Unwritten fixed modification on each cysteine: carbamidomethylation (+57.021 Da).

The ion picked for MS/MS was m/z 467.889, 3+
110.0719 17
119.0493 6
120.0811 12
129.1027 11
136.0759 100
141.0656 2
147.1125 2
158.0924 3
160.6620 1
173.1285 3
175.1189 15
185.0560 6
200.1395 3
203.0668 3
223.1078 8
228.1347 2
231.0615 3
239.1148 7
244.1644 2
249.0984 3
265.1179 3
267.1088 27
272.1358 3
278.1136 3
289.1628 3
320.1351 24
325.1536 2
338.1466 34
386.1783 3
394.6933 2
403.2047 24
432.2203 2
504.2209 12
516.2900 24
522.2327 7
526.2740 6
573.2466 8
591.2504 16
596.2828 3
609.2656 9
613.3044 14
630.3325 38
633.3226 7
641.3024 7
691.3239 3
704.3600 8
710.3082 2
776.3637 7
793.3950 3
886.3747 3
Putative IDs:
* HEAPSSYNLNNR, 99%
Modified residues: none
Calculated mass: 1400.6433 Da
Explained intensity: 78%
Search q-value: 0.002
Peptide ends: one end was not made by the enzyme
Residues whose order the peaks leave open: H1-E2, P4-S5
Peak annotations:
  175.12 y1
  289.16 y2
  403.20 y3
  516.29 y4
  630.33 y5
  793.40 y6
  267.11 b2
  338.15 b3
  522.23 b5
  609.27 b6
  886.37 b8
  158.09 y1-NH3
  272.14 y2-NH3
  386.18 y3-NH3
  613.30 y5-NH3
  776.36 y6-NH3
  249.10 b2-H2O
  320.14 b3-H2O
  504.22 b5-H2O
  591.25 b6-H2O
  239.11 a2
  200.14 internal-NL-CO
  228.13 internal-NL
  278.11 internal-YN
  110.07 imm H
  136.08 imm Y

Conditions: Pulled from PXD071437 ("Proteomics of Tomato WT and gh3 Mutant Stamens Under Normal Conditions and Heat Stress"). Derived from Solanum lycopersicum. Sample conditions: strain: Micro-Tom; material: stamens from 10 mm floral buds. Protease for the digest: trypsin. The instrument was Q Exactive.